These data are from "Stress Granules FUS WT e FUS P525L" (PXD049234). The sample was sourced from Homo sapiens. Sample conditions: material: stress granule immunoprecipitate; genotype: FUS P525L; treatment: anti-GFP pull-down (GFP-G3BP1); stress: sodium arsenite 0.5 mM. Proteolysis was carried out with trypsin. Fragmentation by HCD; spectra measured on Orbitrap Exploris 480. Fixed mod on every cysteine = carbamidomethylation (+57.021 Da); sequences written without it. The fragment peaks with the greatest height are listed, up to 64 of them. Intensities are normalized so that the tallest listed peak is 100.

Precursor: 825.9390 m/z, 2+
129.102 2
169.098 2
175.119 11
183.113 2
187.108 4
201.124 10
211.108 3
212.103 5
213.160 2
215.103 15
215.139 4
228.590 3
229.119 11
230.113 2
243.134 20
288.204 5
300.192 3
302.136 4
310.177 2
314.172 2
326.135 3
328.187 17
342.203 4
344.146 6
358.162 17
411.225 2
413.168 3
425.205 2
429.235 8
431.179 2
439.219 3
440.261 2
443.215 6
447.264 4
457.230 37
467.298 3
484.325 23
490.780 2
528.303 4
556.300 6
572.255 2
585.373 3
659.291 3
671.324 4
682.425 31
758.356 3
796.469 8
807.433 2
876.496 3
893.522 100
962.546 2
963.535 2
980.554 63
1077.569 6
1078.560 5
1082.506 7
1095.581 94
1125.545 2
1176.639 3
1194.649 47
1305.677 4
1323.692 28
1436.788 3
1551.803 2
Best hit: VDIEVDSPNPTPVLR (confidence 99%)
Formula: C72H119N19O25; Precursor mass error: +0.6 ppm; Backbone bonds with an ion: 13 of 14; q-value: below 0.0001; Protein: Centrosomal protein of 192 kDa (CEP192, Q8TEP8); Residues: 1620-1634; Species: Homo sapiens; Residues the ladder does not order: P12-V13
Peak identities:
y(1): 175.119
a(2): 187.108
int DI-CO: 201.124
int PN: 212.103
int VL: 213.160
b(2): 215.103
int IE-CO: 215.139
int DI: 229.119
int IE: 243.134
y(2): 288.204
a(3): 300.192
int VDS: 302.136
b(3)-H2O: 310.177
int EVD-H2O: 326.135
b(3): 328.187
int IEV: 342.203
int EVD: 344.146
int DIE: 358.162
a(4): 429.235
int EVDS: 431.179
b(4)-H2O: 439.219
y(8)++: 447.264
b(4): 457.230
y(4)-NH3: 467.298
y(4): 484.325
y(9)++: 490.780
a(5): 528.303
b(5): 556.300
y(5): 585.373
b(6): 671.324
y(6): 682.425
b(7): 758.356
y(7): 796.469
y(8)-NH3: 876.496
y(8): 893.522
y(9)-H2O: 962.546
y(9)-NH3: 963.535
y(9): 980.554
y(10)-H2O: 1077.569
y(10)-NH3: 1078.560
y(10): 1095.581
y(11)-H2O: 1176.639
y(11): 1194.649
y(12)-H2O: 1305.677
y(12): 1323.692
y(13): 1436.788
y(14): 1551.803